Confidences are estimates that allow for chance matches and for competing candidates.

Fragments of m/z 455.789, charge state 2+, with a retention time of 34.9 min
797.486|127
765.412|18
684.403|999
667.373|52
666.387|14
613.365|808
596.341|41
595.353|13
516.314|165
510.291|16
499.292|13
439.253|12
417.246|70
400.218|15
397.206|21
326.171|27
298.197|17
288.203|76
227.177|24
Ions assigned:
288.203: y2 +LR
417.246: y3 +E
516.314: y4 +V
613.365: y5 +P
684.403: y6 +A
797.486: y7 +I
227.177: b2 +LI
400.218: y3-NH3
499.292: y4-NH3
595.353: y5-H2O
596.341: y5-NH3
666.387: y6-H2O
667.373: y6-NH3
326.171: int(PVE)
397.206: int(APVE)
439.253: int(PVEL)
Possible peptides:
* LIAPVELR (confident, 99%)
Formula: C42H75N11O11
Calculated mass: 909.5648 Da
Matched intensity: 98%
From protein: DUF3570 domain-containing protein (SAMN05444388_12510, A0A1M5W928)
Protein positions: 179-186
Observed mass: 909.563 Da
Stretches of unproven order: L7-R8

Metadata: Sample: Flavobacterium johnsoniae. Enzyme used for proteolysis: trypsin. Instrument | timsTOF Pro.